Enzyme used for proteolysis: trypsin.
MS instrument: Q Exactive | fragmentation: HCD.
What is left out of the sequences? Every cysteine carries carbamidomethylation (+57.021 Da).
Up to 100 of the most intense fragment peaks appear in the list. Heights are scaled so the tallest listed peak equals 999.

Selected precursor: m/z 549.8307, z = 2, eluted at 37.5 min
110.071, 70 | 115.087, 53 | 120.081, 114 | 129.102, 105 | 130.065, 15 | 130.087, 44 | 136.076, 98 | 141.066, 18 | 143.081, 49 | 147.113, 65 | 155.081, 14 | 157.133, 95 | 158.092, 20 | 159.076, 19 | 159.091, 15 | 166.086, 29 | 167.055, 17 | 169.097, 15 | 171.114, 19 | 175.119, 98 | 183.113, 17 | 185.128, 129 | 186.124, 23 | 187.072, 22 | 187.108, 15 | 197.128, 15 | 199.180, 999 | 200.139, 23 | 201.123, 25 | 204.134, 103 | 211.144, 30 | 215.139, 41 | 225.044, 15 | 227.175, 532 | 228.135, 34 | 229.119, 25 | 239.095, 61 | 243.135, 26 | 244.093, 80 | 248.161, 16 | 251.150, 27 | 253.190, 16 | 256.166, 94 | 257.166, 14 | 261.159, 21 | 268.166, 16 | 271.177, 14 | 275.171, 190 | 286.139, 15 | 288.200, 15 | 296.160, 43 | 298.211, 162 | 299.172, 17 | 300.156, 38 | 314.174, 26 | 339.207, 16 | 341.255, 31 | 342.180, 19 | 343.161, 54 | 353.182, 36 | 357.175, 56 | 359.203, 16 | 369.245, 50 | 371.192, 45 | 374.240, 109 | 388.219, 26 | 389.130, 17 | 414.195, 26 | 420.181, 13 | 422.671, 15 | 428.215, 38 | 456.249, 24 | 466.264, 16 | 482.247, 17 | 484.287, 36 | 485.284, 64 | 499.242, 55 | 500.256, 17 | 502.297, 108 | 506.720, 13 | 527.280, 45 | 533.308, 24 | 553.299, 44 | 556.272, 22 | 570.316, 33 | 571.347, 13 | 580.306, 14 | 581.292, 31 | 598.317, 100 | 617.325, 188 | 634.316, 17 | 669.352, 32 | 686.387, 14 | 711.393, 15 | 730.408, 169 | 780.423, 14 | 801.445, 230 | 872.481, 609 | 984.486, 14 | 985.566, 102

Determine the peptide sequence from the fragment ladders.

The precursor at m/z 549.8307, charge 2+, has a neutral mass of 1097.647 Da.

y series from the C-terminal end, starting value H2O + H+ (19.018):
y1 147.113: +128.095 = K
y2 204.134: +57.021 = G
y3 275.171: +71.037 = A
y4 374.240: +99.069 = V
y5 502.297: +128.057 = Q
y6 617.325: +115.028 = D
y7 730.408: +113.083 = L/I
y8 801.445: +71.037 = A
y9 872.481: +71.036 = A
y10 985.566: +113.085 = L/I
Gap between the last y ion and the whole peptide (MH+): 113.09 = L/I

Starting from a proton (1.007), the b series reads from the N-terminus:
b2 227.175: +226.168 = maybe L/I + L/I
b3 298.211: +71.036 = A
b4 369.245: +71.034 = A

The matched peptide is ILAALDQVAGK, calculated mass 1097.644 Da. The mass differences alone cannot distinguish L from I.

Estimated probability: 99%
Fragment ions: 115.09 int(AA-CO), 129.10 y1-H2O+, 130.09 y1-NH3+, 143.08 int(AA), 147.11 y1+, 157.13 int(LA-CO), 171.11 int(VA), 185.13 int(LA), 186.12 y2-H2O+, 187.11 y2-NH3+, 199.18 a2+, 200.14 int(QV-CO), 201.12 int(LD-CO), 204.13 y2+, 227.18 b2+, 228.14 int(QV), 229.12 int(LD), 244.09 int(DQ), 256.17 int(LAA), 275.17 y3+, 298.21 b3+, 299.17 int(QVA), 300.16 int(ALD), 341.26 a4+, 343.16 int(DQV), 357.18 int(LDQ), 369.25 b4+, 371.19 int(AALD), 374.24 y4+, 414.20 int(DQVA), 428.22 int(ALDQ), 502.30 y5+, 617.33 y6+, 730.41 y7+, 801.45 y8+, 872.48 y9+, 985.57 y10+